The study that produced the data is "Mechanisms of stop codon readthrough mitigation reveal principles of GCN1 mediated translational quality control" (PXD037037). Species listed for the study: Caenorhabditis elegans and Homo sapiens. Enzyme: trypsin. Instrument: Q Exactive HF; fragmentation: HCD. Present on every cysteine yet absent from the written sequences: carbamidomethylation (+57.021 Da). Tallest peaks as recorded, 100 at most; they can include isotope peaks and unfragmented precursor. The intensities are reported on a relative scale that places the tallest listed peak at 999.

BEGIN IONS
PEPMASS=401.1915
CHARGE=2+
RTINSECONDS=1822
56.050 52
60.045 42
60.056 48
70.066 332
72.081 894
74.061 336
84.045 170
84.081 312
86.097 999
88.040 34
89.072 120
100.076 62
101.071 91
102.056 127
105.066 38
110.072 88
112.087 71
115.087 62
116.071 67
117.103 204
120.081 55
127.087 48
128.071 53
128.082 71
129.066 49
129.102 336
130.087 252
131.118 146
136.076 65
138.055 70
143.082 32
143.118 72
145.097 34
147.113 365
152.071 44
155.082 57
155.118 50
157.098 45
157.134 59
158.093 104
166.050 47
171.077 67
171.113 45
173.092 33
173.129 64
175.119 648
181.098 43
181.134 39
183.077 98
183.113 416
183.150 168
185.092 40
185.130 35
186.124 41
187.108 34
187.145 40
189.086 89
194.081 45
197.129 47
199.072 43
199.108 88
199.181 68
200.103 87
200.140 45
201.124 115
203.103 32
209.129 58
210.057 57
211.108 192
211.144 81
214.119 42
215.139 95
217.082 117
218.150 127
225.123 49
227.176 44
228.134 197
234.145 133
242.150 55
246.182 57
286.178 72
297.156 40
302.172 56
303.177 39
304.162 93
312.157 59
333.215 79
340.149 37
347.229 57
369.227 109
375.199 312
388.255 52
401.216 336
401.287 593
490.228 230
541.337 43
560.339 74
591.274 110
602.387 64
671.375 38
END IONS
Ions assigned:
175.119: y1 +R
304.162: y2 +E
375.199: y3 +A
490.228: y4 +D
591.274: y5 +T
211.108: b2 +[-17.0265]-QV
312.157: b3 +T
158.093: y1-NH3
194.081: b2-NH3
84.045: a1
183.113: a2
72.081: immonium V
74.061: immonium T
88.040: immonium D
101.071: immonium Q
102.056: immonium E
112.087: immonium R-NH3
Peptide matches:
- [-17.0265]-QVTDAER [firm]
Mods: cyclisation to pyroglutamate on the N-terminus | Elemental formula: C32H52N10O14 | Monoisotopic mass: 800.3664 Da | Backbone bonds with an ion: 5 of 6 | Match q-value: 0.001 | Protein match: Large ribosomal subunit protein eL13 (rpl-13, P91128) | Measured neutral mass: 800.368 Da | Residues whose order the peaks leave open: Q1-V2